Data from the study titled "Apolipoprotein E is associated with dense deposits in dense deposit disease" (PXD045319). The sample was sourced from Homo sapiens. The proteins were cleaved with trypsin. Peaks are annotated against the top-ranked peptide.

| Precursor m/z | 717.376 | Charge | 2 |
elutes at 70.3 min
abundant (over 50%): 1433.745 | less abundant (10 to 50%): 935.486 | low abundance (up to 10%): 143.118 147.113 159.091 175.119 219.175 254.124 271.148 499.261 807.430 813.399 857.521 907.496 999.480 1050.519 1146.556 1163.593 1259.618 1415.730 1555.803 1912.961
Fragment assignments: 159.091 is immonium W; 175.119 is y1; 254.124 is b3-NH3; 271.148 is b3; 499.261 is b5; 807.430 is y5; 813.399 is b8; 935.486 is y7; 999.480 is b9; 1050.519 is y8; 1146.556 is b10; 1163.593 is y9; 1259.618 is b11; 1433.745 is p
Peptide: GGRLDGAWWFLR, confident, 99%
Modified residues: none; Elemental formula: C68H96N20O15; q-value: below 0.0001; Protein match: Tubulointerstitial nephritis antigen-like (TINAGL1, Q9GZM7); Protein positions: 272-283